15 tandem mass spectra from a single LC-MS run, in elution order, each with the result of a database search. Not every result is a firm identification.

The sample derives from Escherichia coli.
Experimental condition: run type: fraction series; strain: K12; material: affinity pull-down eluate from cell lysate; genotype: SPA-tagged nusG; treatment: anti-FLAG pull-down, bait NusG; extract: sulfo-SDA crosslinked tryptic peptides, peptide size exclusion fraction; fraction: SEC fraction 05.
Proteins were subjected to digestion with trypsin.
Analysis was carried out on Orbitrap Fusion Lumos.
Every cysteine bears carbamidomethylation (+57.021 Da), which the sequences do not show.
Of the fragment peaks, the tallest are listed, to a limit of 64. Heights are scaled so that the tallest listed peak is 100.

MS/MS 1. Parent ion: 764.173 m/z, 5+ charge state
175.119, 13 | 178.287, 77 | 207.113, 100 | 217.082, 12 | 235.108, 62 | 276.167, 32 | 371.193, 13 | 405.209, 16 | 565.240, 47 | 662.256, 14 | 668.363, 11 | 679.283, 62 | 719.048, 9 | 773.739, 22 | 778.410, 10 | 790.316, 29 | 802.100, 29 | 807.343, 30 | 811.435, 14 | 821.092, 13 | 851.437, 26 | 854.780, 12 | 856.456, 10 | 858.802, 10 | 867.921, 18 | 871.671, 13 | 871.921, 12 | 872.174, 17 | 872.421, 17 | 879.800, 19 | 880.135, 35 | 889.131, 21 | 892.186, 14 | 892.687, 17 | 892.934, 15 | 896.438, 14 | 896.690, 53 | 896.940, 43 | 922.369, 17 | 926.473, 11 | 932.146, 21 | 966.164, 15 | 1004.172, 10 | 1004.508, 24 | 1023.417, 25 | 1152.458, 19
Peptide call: AYVGVDPVKEPIPVRPTAHYTM(+15.99)GGIETDQNCETR [0.90]
Modifications: oxidation on M22
Calculated monoisotopic mass: 3815.8247 Da
Bond coverage: 11 of 33
Organism: Escherichia coli
Residues whose order the peaks leave open: A1-Y2, V3-G24
Labelled peaks: 207.113 -> a2, 679.283 -> y5, 235.108 -> b2, 565.240 -> y4, 276.167 -> y2, 807.343 -> y6, 790.316 -> y6-NH3, 851.437 -> b24^3, 1023.417 -> y8, 1004.508 -> b28^3 isotope, 889.131 -> b25^3, 932.146 -> b26^3, 1152.458 -> y9, 922.369 -> y7, 405.209 -> y3, 662.256 -> y5-NH3, 371.193 -> VGVD internal, 175.119 -> y1, 217.082 -> TD internal, 1004.172 -> b28^3

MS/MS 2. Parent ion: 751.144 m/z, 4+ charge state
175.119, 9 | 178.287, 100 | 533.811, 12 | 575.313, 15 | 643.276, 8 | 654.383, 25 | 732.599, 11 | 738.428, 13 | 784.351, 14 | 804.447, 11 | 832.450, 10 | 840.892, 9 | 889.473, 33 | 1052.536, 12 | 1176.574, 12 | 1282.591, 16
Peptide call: GHLPAHIALVGLQPAMLDDYGGSLSELAR [0.90]
Modifications: none
Calculated monoisotopic mass: 3000.5491 Da
Bond coverage: 9 of 28
Organism: Escherichia coli
Residues whose order the peaks leave open: G1-G11, L12-Q13, P14-A15, M16-L17, G22-L24, S25-A28
Labelled peaks: 889.473 -> y9, 654.383 -> b13^2, 1282.591 -> y12, 575.313 -> y5, 738.428 -> b15^2, 1052.536 -> y10, 533.811 -> b11^2, 832.450 -> y8, 175.119 -> y1, 643.276 -> PAMLDD internal

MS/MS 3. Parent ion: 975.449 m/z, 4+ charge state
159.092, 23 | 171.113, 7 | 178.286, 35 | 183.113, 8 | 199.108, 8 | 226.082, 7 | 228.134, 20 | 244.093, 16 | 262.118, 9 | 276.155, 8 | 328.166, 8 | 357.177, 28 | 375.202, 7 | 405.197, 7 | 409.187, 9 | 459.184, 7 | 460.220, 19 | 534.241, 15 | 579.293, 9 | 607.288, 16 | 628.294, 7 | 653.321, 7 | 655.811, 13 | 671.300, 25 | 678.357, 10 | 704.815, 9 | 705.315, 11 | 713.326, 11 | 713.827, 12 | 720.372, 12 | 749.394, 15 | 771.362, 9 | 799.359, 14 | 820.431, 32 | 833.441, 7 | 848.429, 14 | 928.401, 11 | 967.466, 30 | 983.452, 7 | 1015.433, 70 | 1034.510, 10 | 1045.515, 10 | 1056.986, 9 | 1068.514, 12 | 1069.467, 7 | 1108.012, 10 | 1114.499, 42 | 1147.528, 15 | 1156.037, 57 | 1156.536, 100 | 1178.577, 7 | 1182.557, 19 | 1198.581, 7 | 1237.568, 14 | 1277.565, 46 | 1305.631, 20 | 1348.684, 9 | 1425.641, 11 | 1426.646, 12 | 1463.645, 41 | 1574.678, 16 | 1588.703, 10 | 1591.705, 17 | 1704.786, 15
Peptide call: INELAHAAM(+15.99)TNQDYPTFNFLQWYVSEQHEEEK [0.99]
Modifications: oxidation on M9
Calculated monoisotopic mass: 3897.7581 Da
Bond coverage: 25 of 31
Organism: Escherichia coli
Residues whose order the peaks leave open: I1-N2, L4-H6, P15-T16, N18-F19, E31-K32
Labelled peaks: 1156.536 -> y18^2 isotope, 1015.433 -> y8, 1156.037 -> y18^2, 1277.565 -> y10, 1114.499 -> y9, 1463.645 -> y11, 820.431 -> b8, 967.466 -> b9, 357.177 -> b3, 671.300 -> y5, 159.092 -> imm(W), 228.134 -> b2, 1182.557 -> b11, 460.220 -> PTFN internal, 1591.705 -> y12, 244.093 -> NE internal, 607.288 -> PTFNF internal, 1574.678 -> y12-NH3, 1704.786 -> y13, 1147.528 -> y18-NH3^2, 749.394 -> b7, 534.241 -> y4, 799.359 -> y6, 1237.568 -> y19^2, 655.811 -> b12^2, 1426.646 -> b13 isotope, 720.372 -> PTFNFL internal, 713.827 -> b13^2 isotope, 1068.514 -> b10, 705.315 -> b13-NH3^2 isotope, 1425.641 -> b13, 928.401 -> y7, 713.326 -> b13^2, 1588.703 -> b14, 678.357 -> b6, 704.815 -> b13-NH3^2, 1056.986 -> y16^2, 409.187 -> FNF internal, 262.118 -> FN internal, 199.108 -> PT internal, 276.155 -> y2, 226.082 -> NE-H2O internal, 983.452 -> y15^2, 375.202 -> b7^2, 171.113 -> PT-CO internal, 405.197 -> y3, 459.184 -> TNQD internal

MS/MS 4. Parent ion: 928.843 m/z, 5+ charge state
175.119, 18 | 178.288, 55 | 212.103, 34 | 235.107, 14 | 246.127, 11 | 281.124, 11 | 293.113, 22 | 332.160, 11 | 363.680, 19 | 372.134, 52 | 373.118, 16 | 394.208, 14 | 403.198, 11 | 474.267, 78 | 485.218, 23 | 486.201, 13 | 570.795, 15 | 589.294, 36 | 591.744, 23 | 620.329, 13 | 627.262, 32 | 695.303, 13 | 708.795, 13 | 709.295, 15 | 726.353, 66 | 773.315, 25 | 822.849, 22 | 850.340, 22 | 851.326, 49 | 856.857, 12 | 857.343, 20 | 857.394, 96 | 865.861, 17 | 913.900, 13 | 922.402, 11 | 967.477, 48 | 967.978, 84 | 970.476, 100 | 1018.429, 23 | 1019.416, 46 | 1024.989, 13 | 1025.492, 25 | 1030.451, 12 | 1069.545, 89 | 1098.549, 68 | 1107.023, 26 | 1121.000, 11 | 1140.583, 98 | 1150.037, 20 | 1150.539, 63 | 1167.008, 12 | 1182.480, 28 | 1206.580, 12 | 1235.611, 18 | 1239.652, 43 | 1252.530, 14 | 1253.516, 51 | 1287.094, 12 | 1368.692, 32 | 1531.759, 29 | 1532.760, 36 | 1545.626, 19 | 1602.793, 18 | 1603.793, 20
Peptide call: RIQSGGCAIHCQDCSISQLCIPFTLNEHELDQLDNIIER [0.60]
Labelled peaks: 967.978 -> y16-NH3^2, 1098.549 -> y18^2, 967.477 -> y16-H2O^2, 857.343 -> b15-NH3^2, 175.119 -> y1, 865.861 -> b15^2, 913.900 -> b16-NH3^2, 856.857 -> b15-H2O^2, 922.402 -> b16^2

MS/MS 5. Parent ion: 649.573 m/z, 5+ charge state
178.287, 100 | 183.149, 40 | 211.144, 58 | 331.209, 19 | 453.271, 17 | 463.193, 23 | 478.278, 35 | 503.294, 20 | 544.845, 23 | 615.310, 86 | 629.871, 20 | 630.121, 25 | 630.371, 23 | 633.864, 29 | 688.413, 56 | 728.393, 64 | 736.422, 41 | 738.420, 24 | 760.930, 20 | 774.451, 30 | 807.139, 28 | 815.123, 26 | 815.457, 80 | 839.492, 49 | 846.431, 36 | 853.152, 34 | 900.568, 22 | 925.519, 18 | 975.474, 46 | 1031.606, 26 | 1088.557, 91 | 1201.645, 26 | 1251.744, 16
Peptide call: SERIEIPVLPLRDVVVYPHMVIPLFVGR [0.90]
Modifications: none
Calculated monoisotopic mass: 3242.8366 Da
Bond coverage: 10 of 27
Organism: Escherichia coli
Residues whose order the peaks leave open: S1-E5, V8-L9, P10-H19, P23-L24, V26-R28
Labelled peaks: 615.310 -> b5, 728.393 -> b6, 688.413 -> y6, 839.492 -> y22^3, 736.422 -> y19^3, 478.278 -> y4, 807.139 -> y21^3, 815.123 -> b21^3, 1031.606 -> y9, 738.420 -> b19^3, 900.568 -> y8, 331.209 -> y3, 453.271 -> IEIP internal

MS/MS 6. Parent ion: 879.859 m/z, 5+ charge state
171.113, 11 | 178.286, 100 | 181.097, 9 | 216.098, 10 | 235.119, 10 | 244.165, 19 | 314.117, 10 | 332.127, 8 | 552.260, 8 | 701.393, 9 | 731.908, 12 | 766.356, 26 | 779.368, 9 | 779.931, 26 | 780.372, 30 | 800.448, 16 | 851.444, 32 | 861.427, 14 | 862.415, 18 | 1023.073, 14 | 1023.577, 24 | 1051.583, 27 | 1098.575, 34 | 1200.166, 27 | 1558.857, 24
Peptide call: EMASQQGETM(+15.99)SGPLHIGLIPTVGPYLLPHIIPMLHQTFPK [0.55]
Labelled peaks: 1098.575 -> y9, 1051.583 -> y18^2, 1200.166 -> y21^2, 779.931 -> y13^2, 1558.857 -> y13, 1023.577 -> y17^2 isotope, 244.165 -> y2, 800.448 -> y21^3, 1023.073 -> y17^2, 171.113 -> IG internal, 235.119 -> PH internal, 216.098 -> SQ internal, 314.117 -> b3-H2O, 701.393 -> y18^3, 332.127 -> b3

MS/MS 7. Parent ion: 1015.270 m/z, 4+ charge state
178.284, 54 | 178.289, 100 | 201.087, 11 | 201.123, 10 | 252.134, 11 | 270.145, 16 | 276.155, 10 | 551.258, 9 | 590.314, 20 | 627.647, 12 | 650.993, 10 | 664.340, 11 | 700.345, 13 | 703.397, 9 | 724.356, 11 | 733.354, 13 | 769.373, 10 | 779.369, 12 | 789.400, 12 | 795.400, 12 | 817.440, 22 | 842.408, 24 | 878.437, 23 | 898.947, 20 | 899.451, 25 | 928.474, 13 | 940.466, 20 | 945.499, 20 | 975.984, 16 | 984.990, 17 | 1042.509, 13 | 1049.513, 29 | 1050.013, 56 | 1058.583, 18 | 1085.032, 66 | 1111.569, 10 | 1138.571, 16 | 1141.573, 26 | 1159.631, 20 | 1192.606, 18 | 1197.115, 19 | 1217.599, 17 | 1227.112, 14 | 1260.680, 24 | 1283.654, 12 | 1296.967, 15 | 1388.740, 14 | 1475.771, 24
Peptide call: LSACHNVLFTGHQAFLTAEALTSISQTTLQNLSNLEK [0.99]
Modifications: only the fixed ones
Calculated monoisotopic mass: 4057.0579 Da
Bond coverage: 19 of 36
Organism: Escherichia coli
Residues whose order the peaks leave open: L1-S2, A3-F9, T10-Q13, A14-F15, T17-A18, T22-I24, S33-L35, E36-K37
Labelled peaks: 1085.032 -> b20^2, 1050.013 -> b19^2 isotope, 1049.513 -> b19^2, 1141.573 -> b21^2, 899.451 -> b16^2 isotope, 1475.771 -> y13, 842.408 -> b15^2, 1260.680 -> y11, 817.440 -> y7, 898.947 -> b16^2, 590.314 -> y5, 945.499 -> y8, 1159.631 -> y10, 940.466 -> b17-H2O^2, 1058.583 -> y9, 984.990 -> b18^2, 975.984 -> b18-H2O^2, 1388.740 -> y12, 928.474 -> y8-NH3, 1042.509 -> b9, 733.354 -> b13^2, 201.087 -> AE internal, 276.155 -> y2, 201.123 -> b2, 703.397 -> y6

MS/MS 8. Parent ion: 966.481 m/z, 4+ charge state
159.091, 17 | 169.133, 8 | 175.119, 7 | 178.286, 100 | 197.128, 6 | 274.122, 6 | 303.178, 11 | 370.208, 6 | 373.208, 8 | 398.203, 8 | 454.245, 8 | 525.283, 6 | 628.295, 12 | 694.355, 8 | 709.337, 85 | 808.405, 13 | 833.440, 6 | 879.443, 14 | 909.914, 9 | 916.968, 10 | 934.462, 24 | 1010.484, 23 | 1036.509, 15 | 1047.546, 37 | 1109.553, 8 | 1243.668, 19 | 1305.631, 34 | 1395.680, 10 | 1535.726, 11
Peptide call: AVHPLTGEEIPVWAANFVLMEYGTGAVMAVPGHDQR [0.90]
Modifications: none
Calculated monoisotopic mass: 3861.8971 Da
Bond coverage: 13 of 35
Organism: Escherichia coli
Residues whose order the peaks leave open: A1-E9, P11-V12, W13-F17, V18-L19, M20-Y22, G23-A26, P31-D34
Labelled peaks: 709.337 -> y6, 1047.546 -> b10, 934.462 -> b9, 1010.484 -> y9, 1243.668 -> b12, 159.091 -> imm(W), 879.443 -> y8, 808.405 -> y7, 303.178 -> y2, 1395.680 -> y14, 916.968 -> b17^2, 909.914 -> y17^2, 169.133 -> PV-CO internal, 454.245 -> PVWA internal, 1109.553 -> y10, 175.119 -> y1, 197.128 -> PV internal, 525.283 -> PVWAA internal

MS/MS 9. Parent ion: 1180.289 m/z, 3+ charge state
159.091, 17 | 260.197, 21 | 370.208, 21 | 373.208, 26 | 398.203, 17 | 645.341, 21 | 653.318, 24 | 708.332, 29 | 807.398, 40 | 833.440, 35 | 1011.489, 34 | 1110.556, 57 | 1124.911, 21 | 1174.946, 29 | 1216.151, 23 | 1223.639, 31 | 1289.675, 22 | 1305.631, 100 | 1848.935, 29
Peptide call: VLDHQDVFGVLLQQVGTTGEIHDYTALISELK [0.60]
Labelled peaks: 1110.556 -> b10, 807.398 -> b7, 1011.489 -> b9, 1223.639 -> b11, 708.332 -> b6, 1289.675 -> y11, 645.341 -> y11^2, 370.208 -> LQQ internal, 260.197 -> y2

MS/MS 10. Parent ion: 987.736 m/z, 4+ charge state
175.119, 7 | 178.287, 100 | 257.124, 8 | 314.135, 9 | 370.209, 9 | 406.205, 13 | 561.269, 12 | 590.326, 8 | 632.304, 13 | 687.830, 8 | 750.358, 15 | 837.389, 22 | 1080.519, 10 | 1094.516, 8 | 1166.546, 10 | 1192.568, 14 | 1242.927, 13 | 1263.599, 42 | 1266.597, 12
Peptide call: AQGINETLFM(+15.99)ALITLESQENHSIQPSELSCALGSSR [0.90]
Modifications: oxidation on M10
Calculated monoisotopic mass: 3946.9041 Da
Bond coverage: 10 of 35
Organism: Escherichia coli
Residues whose order the peaks leave open: A1-G3, N5-A11, L12-Q24, S26-L28, A31-L32, G33-S35
Labelled peaks: 1263.599 -> y12, 837.389 -> y8, 750.358 -> y7, 1192.568 -> b11, 632.304 -> y12^2, 406.205 -> y4, 1166.546 -> y11, 370.209 -> b4, 314.135 -> PSE internal, 590.326 -> y6, 257.124 -> b3, 175.119 -> y1

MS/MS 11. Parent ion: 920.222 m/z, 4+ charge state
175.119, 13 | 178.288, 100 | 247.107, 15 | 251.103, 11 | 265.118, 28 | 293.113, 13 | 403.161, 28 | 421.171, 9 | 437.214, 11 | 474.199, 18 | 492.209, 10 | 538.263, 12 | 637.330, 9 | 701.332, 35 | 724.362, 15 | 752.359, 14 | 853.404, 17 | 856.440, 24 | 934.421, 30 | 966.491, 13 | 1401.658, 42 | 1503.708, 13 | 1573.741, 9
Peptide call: EYQAIEQLAEHVPGVLLLTATPEQLGMESHFAR [0.60]
Labelled peaks: 1401.658 -> y12, 701.332 -> y12^2, 934.421 -> y8, 265.118 -> a2, 403.161 -> b3-H2O, 474.199 -> b4-H2O, 293.113 -> b2, 175.119 -> y1, 437.214 -> AEHV internal, 492.209 -> b4, 421.171 -> b3, 1573.741 -> y14

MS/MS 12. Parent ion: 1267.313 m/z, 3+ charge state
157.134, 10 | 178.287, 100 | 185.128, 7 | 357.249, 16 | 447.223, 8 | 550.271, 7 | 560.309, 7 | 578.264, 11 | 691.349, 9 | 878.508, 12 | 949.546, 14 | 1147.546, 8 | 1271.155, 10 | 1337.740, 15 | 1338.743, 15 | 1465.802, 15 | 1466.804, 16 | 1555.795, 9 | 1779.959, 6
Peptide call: ALMDFLAEQQIGIESCLTSNIQTSTVAELAAHPLK [0.90]
Modifications: only the fixed ones
Calculated monoisotopic mass: 3798.9172 Da
Bond coverage: 10 of 34
Organism: Escherichia coli
Residues whose order the peaks leave open: A1-L2, M3-F5, A7-Q10, I11-T18, S19-I21, T23-V26, E28-H32, P33-K35
Labelled peaks: 1466.804 -> y14 isotope, 357.249 -> y3, 1338.743 -> y13 isotope, 1465.802 -> y14, 1337.740 -> y13, 949.546 -> y9, 878.508 -> y8, 578.264 -> b5, 157.134 -> a2, 691.349 -> b6, 1147.546 -> b10, 447.223 -> DFLA internal, 185.128 -> b2, 550.271 -> a5, 1779.959 -> y17

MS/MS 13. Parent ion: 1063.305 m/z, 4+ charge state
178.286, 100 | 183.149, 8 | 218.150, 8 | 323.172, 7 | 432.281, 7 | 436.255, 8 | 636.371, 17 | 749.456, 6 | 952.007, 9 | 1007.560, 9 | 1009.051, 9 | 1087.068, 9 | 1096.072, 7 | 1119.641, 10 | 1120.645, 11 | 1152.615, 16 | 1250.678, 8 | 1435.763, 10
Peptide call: LPPQPVTAIVYTAAAHSANLWTPESAQGQMLEQLGFTLAK [0.60]
Labelled peaks: 636.371 -> y6, 1120.645 -> y10 isotope, 1435.763 -> y13, 1119.641 -> y10, 952.007 -> b19^2, 183.149 -> a2, 1250.678 -> y11, 436.255 -> b4, 218.150 -> y2, 323.172 -> PPQ internal, 432.281 -> y4, 749.456 -> y7

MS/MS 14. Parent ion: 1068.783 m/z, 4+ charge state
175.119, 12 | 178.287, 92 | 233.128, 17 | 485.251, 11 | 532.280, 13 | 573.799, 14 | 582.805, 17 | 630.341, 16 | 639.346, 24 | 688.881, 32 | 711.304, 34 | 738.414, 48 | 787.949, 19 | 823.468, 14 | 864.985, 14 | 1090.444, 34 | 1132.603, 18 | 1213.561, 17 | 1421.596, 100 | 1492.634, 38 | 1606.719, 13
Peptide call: KLEEHGALANTIVVVATASESAALQYLAPYAGCAMGEYFR [0.90]
Modifications: only the fixed ones
Calculated monoisotopic mass: 4271.1031 Da
Bond coverage: 12 of 39
Organism: Escherichia coli
Residues whose order the peaks leave open: K1-N10, T17-L27, P29-A31, G32-E37, Y38-F39
Labelled peaks: 1421.596 -> y12, 738.414 -> b14^2, 1492.634 -> y13, 711.304 -> y12^2, 1090.444 -> y9, 688.881 -> b13^2, 639.346 -> b12^2, 787.949 -> b15^2, 582.805 -> b11^2, 630.341 -> b12-H2O^2, 573.799 -> b11-H2O^2, 823.468 -> b16^2, 864.985 -> b17-H2O^2, 532.280 -> b10^2, 175.119 -> y1, 485.251 -> y3

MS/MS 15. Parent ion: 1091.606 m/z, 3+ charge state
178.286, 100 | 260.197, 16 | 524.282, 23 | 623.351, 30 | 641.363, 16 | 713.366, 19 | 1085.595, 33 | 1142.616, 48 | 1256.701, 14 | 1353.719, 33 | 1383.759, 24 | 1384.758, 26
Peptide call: NGLGVTVPGTGMVGLPIAAALGALGGNANAGLEVLK [0.60]
Labelled peaks: 1142.616 -> y12, 1353.719 -> b15, 1085.595 -> y11, 623.351 -> b7-H2O, 1384.758 -> y15 isotope, 1383.759 -> y15, 524.282 -> b6-H2O, 641.363 -> b7, 260.197 -> y2